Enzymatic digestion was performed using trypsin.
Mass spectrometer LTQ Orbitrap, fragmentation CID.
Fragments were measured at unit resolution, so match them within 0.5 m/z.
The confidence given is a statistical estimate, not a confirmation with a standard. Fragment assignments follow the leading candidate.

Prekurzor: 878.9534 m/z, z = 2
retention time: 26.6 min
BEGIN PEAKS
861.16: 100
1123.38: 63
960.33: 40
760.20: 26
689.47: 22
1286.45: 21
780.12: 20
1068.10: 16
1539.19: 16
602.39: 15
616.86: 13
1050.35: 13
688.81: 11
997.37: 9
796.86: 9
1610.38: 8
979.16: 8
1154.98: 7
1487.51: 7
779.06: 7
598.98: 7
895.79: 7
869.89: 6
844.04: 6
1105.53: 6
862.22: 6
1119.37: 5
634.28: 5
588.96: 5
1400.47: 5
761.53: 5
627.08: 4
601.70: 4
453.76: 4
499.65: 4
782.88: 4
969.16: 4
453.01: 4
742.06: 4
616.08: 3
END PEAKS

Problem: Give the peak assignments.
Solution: 602.39: y6; 689.47: y7 +S; 760.20: y8 +A; 861.16: y9 +T; 960.33: y10 +V; 1123.38: y11 +Y; 1286.45: y12 +Y; 1400.47: y13 +N; 1487.51: y14 +S; 634.28: b6; 997.37: b9 +YVT; 1068.10: b10 +A; 1610.38: b16; 742.06: y8-H2O; 1105.53: y11-H2O; 453.01: b5-H2O; 616.08: b6-H2O; 779.06: b7-H2O; 780.12: b7-NH3; 979.16: b9-H2O; 1050.35: b10-H2O; 869.89: precursor-H2O^2+; 862.22: y9 iso1

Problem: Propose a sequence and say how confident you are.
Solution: LGVSNYYVTASGNNVAK - secure, 99%

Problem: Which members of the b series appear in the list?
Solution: b6, b9, b10 and b16.

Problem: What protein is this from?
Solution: D-aspartate ligase (C8U37_101106, A0A2T5IR18), residues 300 to 316.